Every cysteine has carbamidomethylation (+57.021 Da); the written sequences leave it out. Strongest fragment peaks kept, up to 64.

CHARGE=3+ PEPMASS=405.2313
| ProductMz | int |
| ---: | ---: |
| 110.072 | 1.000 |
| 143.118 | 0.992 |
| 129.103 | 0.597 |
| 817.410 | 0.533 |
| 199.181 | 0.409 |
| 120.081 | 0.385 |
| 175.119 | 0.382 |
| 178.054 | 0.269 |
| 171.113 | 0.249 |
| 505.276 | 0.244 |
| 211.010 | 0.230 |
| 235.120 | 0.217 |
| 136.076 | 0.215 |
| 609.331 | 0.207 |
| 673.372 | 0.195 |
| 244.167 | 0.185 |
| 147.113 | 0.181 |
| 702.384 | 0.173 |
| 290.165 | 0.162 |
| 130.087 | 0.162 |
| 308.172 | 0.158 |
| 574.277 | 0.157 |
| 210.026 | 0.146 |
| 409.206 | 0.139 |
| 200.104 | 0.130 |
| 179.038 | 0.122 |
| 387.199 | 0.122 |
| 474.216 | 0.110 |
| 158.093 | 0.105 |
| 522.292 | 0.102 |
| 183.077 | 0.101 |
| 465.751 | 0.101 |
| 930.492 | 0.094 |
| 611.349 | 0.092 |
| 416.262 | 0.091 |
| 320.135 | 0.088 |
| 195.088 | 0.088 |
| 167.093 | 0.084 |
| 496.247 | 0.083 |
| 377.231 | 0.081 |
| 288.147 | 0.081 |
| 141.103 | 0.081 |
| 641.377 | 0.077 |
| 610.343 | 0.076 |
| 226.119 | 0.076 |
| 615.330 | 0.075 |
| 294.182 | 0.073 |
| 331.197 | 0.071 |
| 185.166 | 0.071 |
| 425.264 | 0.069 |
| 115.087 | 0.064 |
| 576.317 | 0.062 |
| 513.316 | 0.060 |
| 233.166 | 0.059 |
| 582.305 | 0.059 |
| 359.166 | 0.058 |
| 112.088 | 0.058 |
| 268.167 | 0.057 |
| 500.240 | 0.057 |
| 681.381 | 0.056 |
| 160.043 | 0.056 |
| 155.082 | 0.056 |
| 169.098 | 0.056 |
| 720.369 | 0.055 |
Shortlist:
1) AVLIDKDQSPK, near certain
Mods: none; Monoisotopic mass: 1212.6714 Da; Share of listed intensity explained: 35%; Protein: 3-hydroxyisobutyryl-CoA hydrolase, mitochondrial (HIBCH, Q6NVY1); Residues: 348-358; Organism: Homo sapiens; Observed mass: 1212.672 Da; Order taken from the database: A1-V2, D7-Q8
Labelled peaks: 129.10 = y1-H2O, 130.09 = y1-NH3, 143.12 = a2, 147.11 = y1, 171.11 = b2, 244.17 = y2, 331.20 = y3, 409.21 = y7^2, 465.75 = y8^2, 522.29 = y9^2, 574.28 = y5, 702.38 = y6, 817.41 = y7, 930.49 = y8

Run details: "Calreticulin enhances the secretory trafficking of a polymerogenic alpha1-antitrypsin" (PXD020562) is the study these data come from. Source organism: Homo sapiens. Sample conditions: strain: Huh7.5; material: hepatoma cells; treatment: transfected with eYFP-ATZ; extract: GFP-Trap pull-down of eYFP-ATZ. Cleavage enzyme: trypsin. Spectra were acquired by HCD fragmentation.